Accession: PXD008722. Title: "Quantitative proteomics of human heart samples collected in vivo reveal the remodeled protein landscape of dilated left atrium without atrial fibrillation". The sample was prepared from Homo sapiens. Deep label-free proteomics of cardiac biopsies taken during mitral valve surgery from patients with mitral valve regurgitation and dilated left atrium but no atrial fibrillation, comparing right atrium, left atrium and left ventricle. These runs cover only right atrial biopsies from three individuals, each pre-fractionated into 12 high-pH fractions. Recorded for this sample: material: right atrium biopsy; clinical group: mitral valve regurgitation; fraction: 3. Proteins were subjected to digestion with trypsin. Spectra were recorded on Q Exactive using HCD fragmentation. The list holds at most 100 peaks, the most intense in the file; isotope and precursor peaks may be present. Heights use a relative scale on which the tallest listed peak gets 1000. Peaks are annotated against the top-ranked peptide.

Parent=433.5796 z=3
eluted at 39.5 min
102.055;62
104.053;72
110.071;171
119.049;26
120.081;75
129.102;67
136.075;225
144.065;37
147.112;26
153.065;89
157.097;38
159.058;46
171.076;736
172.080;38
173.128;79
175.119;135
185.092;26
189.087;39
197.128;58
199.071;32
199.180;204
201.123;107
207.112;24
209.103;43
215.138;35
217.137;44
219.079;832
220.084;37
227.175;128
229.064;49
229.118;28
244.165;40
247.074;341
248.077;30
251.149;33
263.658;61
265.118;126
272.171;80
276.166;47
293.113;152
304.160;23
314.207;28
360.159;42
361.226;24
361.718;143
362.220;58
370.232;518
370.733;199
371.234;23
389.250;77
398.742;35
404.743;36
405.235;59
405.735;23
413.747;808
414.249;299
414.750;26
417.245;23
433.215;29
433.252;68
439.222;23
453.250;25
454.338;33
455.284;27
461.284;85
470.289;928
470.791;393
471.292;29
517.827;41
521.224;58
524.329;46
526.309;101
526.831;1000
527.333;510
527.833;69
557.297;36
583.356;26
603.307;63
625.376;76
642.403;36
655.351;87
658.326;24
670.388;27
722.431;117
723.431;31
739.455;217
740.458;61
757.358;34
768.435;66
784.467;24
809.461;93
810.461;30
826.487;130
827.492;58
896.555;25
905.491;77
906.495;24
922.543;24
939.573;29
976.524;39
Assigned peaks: 175.119 y1 +R, 272.171 y2 +P, 642.403 y5 +TLR, 739.455 y6 +P, 370.232 y6++, 826.487 y7 +S, 413.747 y7++, 939.573 y8 +L, 470.289 y8++, 526.831 y9++ +L, 247.074 b2 +DM, 360.159 b3 +L, 524.329 y4-NH3, 625.376 y5-NH3, 722.431 y6-NH3, 361.226 y6-H2O++, 361.718 y6-NH3++, 809.461 y7-NH3, 404.743 y7-H2O++, 405.235 y7-NH3++, 922.543 y8-NH3, 461.284 y8-H2O++, 517.827 y9-H2O++, 229.064 b2-H2O, 219.079 a2, 157.097 internal SP-CO, 173.128 internal LS-CO, 185.092 internal SP, 197.128 internal TL-H2O, 199.180 internal LL-CO, 201.123 internal LS, 215.138 internal TL, 227.175 internal LL, 314.207 internal LLS, 104.053 M immonium, 220.084 a2 13C, 248.077 b2 13C, 362.220 y6-NH3++ 13C, 370.733 y6++ 13C, 371.234 y6++ 13C2, 405.735 y7-NH3++ 13C, 414.249 y7++ 13C, 414.750 y7++ 13C2, 470.791 y8++ 13C, 471.292 y8++ 13C2, 527.333 y9++ 13C, 527.833 y9++ 13C2, 723.431 y6-NH3 13C, 740.458 y6 13C, 810.461 y7-NH3 13C, 827.492 y7 13C
Rank 1: DMLLSPTLRPR
Match confidence: confident, 99%
Chemical formula: C56H99N17O16S | Error: -0.5 ppm | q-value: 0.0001 | Protein's organism: Homo sapiens | Observed mass: 1297.717 Da | Order taken from the database: D1-M2, T7-R9